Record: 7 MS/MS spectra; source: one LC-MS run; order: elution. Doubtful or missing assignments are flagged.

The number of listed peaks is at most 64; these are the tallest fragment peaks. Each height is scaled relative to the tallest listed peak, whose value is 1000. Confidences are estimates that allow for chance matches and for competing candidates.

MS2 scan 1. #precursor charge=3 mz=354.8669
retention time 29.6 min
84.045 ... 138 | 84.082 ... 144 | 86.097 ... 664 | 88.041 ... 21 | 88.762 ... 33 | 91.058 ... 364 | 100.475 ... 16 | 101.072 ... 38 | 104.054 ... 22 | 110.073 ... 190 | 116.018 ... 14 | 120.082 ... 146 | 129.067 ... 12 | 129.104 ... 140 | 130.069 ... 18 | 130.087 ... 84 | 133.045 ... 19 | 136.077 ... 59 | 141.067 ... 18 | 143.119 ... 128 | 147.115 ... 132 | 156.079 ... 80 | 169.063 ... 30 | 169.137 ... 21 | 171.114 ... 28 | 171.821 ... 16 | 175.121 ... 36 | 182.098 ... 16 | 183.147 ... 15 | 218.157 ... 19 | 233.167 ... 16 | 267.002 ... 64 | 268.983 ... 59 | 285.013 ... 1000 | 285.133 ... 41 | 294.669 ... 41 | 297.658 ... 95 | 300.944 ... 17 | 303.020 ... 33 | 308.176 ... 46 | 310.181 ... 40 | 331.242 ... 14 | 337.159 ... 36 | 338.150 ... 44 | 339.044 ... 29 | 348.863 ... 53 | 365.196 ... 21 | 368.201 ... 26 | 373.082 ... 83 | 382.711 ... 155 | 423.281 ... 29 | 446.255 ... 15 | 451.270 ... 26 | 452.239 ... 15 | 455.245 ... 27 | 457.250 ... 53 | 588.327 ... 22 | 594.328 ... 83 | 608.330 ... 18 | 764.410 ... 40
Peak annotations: 147.115: y1; 310.181: y2; 457.250: y3; 297.658: y4^2; 764.410: y6; 382.711: y6^2; 129.104: y1-18; 130.087: y1-17; 169.063: b2-17; 451.270: b5-18; 588.327: b6-18; 294.669: b6-18^2; 368.201: b7-18^2; 101.072: a1; 348.863: precursor-18^3; 308.176: internal GLH; 455.245: internal GLHF; 84.045: imm(Q-17); 84.082: imm(K-17); 86.097: imm(L/I); 110.073: imm(H); 120.082: imm(F); 136.077: imm(Y)
Call: QGLGLHFYK
Conf.: confident, 99%
Calculated monoisotopic mass: 1061.5658 Da | Precursor mass error: +12.3 ppm | Protein match: Nuclear pore complex protein Nup155 (NUP155, O75694) | Residues: 943-951 | Cleavage: one end was not made by the enzyme

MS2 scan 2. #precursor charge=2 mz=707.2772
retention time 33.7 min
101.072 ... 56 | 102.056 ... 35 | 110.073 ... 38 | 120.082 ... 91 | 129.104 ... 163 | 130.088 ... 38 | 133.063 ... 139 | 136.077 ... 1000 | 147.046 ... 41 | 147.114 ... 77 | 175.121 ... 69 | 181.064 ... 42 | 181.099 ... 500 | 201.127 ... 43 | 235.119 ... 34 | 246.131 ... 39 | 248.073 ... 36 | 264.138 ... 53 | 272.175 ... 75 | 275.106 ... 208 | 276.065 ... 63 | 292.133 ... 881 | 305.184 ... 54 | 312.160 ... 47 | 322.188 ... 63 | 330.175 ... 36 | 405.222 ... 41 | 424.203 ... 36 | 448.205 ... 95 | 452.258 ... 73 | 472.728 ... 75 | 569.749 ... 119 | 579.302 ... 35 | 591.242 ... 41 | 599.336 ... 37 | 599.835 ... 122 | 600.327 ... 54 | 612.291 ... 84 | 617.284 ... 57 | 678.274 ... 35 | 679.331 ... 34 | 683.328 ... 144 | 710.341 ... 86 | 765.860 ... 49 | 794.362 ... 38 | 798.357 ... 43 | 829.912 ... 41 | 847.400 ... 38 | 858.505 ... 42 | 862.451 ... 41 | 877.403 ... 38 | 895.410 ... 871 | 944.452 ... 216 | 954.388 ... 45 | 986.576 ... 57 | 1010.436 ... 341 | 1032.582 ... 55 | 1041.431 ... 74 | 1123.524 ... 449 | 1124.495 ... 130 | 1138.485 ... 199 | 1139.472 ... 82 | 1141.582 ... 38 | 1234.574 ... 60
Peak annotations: 175.121: y1; 679.331: y5; 794.362: y6; 954.388: y7; 1041.431: y8; 1138.485: y9; 569.749: y9^2; 276.065: b2; 248.073: a2; 102.056: imm(E)
Call: DC[+57.0215]PSC[+57.0215]DMMELR
Conf.: fairly confident, 85%
Calculated monoisotopic mass: 1412.5193 Da | Precursor mass error: +14.5 ppm | Protein match: Cell division cycle and apoptosis regulator protein 1 (CCAR1, Q8IX12) | Residues: 372-382 | Cleavage: one end was not made by the enzyme

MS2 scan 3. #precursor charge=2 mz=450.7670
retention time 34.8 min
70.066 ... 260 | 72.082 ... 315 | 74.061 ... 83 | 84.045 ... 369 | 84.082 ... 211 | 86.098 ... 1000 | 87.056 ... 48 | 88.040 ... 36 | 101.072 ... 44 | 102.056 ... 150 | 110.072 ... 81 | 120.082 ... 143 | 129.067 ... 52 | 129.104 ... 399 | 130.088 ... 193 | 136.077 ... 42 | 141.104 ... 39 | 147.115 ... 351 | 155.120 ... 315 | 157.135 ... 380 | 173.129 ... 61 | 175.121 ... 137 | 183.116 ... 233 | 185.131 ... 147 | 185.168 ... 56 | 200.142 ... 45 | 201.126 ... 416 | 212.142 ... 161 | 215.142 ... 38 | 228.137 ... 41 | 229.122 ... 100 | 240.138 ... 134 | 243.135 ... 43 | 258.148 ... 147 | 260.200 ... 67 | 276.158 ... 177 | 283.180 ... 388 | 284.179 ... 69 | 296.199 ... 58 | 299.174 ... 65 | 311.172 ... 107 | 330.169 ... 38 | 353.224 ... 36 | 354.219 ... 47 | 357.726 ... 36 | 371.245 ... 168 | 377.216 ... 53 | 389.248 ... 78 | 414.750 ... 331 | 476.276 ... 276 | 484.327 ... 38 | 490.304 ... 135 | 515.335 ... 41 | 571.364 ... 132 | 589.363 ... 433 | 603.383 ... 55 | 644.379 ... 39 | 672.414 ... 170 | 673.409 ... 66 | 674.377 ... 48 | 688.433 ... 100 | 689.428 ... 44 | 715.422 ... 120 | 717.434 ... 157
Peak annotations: 175.121: y1; 371.245: y3; 484.327: y4; 571.364: y5; 672.414: y6; 229.122: b2; 330.169: b3; 354.219: y3-17; 88.040: a1; 201.126: a2; 70.066: imm(P); 72.082: imm(V); 74.061: imm(T); 86.098: imm(L/I)
Call: DLTSIPVR
Conf.: leaning, 70%

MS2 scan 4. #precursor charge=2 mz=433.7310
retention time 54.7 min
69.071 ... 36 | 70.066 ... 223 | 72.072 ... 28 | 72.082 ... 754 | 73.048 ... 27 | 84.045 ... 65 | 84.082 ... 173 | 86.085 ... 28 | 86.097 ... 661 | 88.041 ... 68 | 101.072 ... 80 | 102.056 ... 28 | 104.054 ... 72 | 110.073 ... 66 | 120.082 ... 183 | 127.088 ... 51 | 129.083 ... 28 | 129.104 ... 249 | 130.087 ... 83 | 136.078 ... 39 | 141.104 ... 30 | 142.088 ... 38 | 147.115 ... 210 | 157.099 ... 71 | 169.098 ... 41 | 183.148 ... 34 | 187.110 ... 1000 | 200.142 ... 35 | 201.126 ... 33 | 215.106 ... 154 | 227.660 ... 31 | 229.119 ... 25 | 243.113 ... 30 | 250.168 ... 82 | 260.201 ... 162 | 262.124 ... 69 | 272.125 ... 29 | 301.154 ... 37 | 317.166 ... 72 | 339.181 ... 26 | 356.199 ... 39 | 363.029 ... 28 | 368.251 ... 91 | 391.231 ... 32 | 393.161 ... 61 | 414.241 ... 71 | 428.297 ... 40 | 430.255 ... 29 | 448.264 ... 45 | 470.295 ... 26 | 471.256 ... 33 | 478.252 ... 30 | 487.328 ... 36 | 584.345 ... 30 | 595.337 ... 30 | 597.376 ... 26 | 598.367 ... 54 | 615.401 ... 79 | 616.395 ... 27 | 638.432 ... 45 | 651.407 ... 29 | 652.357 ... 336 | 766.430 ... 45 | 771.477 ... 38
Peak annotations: 147.115: y1; 260.201: y2; 448.264: y4; 595.337: y5; 652.357: y6; 215.106: b2; 272.125: b3; 129.104: y1-18; 130.087: y1-17; 430.255: y4-18; 88.041: a1; 187.110: a2; 157.099: internal VG; 262.124: internal GFG; 393.161: internal GFGM; 72.082: imm(V); 84.082: imm(K-17); 86.097: imm(L/I); 104.054: imm(M); 120.082: imm(F)
Call: DVGFGMLK
Conf.: confident, 99%
Calculated monoisotopic mass: 865.4368 Da | Precursor mass error: +12.3 ppm | Protein match: Alkyldihydroxyacetonephosphate synthase, peroxisomal (AGPS, O00116) | Residues: 633-640 | Cleavage: one end was not made by the enzyme

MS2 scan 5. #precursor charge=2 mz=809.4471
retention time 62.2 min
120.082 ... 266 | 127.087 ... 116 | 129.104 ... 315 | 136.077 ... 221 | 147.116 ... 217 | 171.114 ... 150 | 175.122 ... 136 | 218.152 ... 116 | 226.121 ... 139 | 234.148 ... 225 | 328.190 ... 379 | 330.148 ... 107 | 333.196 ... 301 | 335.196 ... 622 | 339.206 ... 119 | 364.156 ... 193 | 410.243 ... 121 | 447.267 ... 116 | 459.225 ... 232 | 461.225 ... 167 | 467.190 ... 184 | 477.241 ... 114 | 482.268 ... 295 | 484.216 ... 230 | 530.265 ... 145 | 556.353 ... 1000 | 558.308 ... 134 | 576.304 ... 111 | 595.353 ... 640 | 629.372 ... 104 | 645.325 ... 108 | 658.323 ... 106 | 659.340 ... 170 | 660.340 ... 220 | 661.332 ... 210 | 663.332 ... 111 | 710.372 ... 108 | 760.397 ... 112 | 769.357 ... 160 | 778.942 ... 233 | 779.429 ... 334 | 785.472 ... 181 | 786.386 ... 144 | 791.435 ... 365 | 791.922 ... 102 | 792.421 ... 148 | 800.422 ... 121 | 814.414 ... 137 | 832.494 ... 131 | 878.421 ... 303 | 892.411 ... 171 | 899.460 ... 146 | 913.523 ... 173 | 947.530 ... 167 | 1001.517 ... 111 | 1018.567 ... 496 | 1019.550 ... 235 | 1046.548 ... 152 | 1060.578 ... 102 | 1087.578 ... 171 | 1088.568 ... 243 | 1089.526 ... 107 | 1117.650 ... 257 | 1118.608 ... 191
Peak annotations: 147.116: y1; 218.152: y2; 556.353: y5; 832.494: y7; 947.530: y8; 1018.567: y9; 1117.650: y10; 330.148: b4; 786.386: b8; 129.104: y1-18; 484.216: b5-17; 769.357: b8-17; 800.422: precursor-18^2; 339.206: internal IPQ; 410.243: internal PQLA; 136.077: imm(Y)
Call: QSGGK[+43.0058]VADYIPQLAK
Conf.: tentative, 40%

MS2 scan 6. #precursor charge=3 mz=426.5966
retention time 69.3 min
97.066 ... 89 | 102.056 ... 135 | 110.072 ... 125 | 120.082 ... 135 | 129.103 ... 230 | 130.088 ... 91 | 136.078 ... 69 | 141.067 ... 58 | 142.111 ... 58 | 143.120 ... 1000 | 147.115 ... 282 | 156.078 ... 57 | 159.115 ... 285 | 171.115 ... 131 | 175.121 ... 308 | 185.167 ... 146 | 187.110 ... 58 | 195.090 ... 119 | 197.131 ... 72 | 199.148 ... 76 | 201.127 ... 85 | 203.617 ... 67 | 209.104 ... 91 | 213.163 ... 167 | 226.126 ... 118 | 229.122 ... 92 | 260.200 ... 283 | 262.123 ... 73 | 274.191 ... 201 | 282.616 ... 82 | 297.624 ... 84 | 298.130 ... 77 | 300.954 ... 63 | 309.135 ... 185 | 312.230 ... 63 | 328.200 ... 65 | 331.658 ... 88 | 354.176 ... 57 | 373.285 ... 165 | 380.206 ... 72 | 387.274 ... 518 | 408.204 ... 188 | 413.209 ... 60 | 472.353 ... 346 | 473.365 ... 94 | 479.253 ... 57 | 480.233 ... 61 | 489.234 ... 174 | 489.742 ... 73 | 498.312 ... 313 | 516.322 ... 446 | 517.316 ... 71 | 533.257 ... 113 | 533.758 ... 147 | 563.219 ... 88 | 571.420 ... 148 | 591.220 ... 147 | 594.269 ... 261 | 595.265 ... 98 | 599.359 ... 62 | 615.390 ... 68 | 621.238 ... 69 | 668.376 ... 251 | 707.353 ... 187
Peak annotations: 147.115: y1; 260.200: y2; 373.285: y3; 472.353: y4; 571.420: y5; 195.090: b2; 309.135: b3; 408.204: b4; 594.269: b6; 707.353: b7; 354.176: b7^2; 129.103: y1-18; 130.088: y1-17; 380.206: a4; 312.230: internal LVV; 110.072: imm(H)
Call: GHNVADLVVILK
Conf.: confident, 99%
Calculated monoisotopic mass: 1276.7503 Da | Precursor mass error: +13.8 ppm | Protein match: Interleukin enhancer-binding factor 2 (ILF2, Q12905) | Residues: 116-127 | Cleavage: one end was not made by the enzyme

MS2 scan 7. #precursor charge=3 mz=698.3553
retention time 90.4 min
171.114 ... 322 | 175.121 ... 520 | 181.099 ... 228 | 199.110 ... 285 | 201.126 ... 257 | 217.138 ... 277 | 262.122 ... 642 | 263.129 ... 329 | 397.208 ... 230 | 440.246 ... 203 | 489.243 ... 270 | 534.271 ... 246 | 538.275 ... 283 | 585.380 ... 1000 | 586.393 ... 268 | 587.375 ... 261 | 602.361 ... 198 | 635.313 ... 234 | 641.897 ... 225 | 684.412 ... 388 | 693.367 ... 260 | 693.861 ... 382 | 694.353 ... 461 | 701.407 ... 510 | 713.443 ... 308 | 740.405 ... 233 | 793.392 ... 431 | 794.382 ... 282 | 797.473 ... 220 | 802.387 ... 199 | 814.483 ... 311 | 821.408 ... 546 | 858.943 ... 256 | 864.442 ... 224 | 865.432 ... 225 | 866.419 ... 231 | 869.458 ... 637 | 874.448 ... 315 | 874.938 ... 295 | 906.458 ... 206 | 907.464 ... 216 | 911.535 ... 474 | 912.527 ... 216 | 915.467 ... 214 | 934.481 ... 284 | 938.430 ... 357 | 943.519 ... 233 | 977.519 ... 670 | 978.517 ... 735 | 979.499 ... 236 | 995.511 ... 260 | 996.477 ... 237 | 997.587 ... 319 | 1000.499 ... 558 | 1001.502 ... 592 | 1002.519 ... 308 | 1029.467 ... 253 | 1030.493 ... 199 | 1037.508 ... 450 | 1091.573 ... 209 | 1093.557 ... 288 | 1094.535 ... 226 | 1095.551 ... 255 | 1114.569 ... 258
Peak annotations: 397.208: y3; 199.110: y3^2; 534.271: y4; 635.313: y5; 821.408: y6; 934.481: y7; 1030.493: b9; 865.432: y14-18^2
Call: FPTPTVLC[+57.0215]NEIWTHSYK
Conf.: leaning, 65%

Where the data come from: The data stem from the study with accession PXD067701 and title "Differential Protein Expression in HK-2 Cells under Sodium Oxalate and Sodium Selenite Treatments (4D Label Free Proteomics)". Taxonomy: Homo sapiens. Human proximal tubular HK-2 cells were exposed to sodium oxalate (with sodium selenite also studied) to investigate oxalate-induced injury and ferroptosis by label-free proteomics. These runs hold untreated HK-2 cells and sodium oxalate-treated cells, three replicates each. Conditions of this sample: strain: HK-2; material: cells. Digested with trypsin. Fragmentation was carried out by HCD, with Q Exactive as the instrument.